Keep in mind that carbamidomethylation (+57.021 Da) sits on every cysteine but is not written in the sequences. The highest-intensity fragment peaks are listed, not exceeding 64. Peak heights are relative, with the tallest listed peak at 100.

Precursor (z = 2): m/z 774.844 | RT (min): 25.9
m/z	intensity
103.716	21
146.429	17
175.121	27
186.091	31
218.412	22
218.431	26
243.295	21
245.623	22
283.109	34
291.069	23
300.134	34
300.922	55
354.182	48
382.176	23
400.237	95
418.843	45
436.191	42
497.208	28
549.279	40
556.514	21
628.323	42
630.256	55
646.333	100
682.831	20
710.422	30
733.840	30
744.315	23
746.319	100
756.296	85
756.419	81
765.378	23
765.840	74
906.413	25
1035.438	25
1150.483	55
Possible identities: {"QGNVDEEETM[Oxidation]PGAR": "99%"}
Modifications: oxidation on M10
Molecular formula: C60H97N19O27S
Bond coverage: 6 of 13
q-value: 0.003
Protein: 4-hydroxy-tetrahydrodipicolinate reductase (dapB, A0A291KI08)
Position in protein: 184-197
Protein's organism: Brochothrix thermosphacta
Stretches of unproven order: Q1-G2, D5-E6, E7-M10, P11-A13
Matched peaks:
175.12	y_1
400.24	y_4
906.41	y_8
1150.48	y_10
186.09	b_2
300.13	b_3
283.11	b_3-NH3
382.18	b_4-NH3
497.21	b_5-NH3
765.84	p-H2O++

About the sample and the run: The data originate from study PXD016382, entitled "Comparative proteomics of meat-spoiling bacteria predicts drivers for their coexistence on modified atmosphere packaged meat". Experimental condition: material: bacterial cells; medium: meat simulation medium; time: exponential growth phase. The digesting enzyme was trypsin. Data were collected with HCD fragmentation on Q Exactive HF-X.